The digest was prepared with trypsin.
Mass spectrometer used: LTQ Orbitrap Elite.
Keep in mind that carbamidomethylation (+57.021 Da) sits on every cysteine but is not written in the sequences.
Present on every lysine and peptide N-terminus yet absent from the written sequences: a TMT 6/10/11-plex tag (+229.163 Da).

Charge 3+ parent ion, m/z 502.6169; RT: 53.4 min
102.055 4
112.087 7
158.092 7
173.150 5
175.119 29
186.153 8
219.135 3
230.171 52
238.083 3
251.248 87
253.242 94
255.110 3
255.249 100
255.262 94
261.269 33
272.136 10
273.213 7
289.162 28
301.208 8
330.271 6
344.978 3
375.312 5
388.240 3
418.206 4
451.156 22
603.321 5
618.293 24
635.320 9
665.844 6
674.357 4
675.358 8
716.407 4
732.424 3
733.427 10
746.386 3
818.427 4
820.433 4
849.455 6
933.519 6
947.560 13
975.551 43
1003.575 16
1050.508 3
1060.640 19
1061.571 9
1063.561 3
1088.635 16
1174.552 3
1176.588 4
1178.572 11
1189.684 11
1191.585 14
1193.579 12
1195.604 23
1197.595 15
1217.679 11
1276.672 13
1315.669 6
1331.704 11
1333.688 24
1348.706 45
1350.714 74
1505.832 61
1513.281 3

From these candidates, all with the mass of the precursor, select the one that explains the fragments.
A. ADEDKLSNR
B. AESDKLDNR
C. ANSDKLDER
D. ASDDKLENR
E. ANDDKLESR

Result: D, ASDDKLENR.

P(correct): 0.99
Assignments: imm. E = 102.06 | imm. R-NH3 = 112.09 | y1-NH3 = 158.09 | y1 = 175.12 | tag ion = 230.17 | y2-NH3 = 272.14 | a1 = 273.21 | y2 = 289.16 | b1 = 301.21 | b2 = 388.24 | y3 = 418.21 | y8²⁺ = 603.32 | b4 = 618.29 | a5 = 947.56 | b5 = 975.55 | y6 = 1003.58 | a6 = 1060.64 | b6 = 1088.64 | a7 = 1189.68 | b7 = 1217.68 | precursor = 1505.83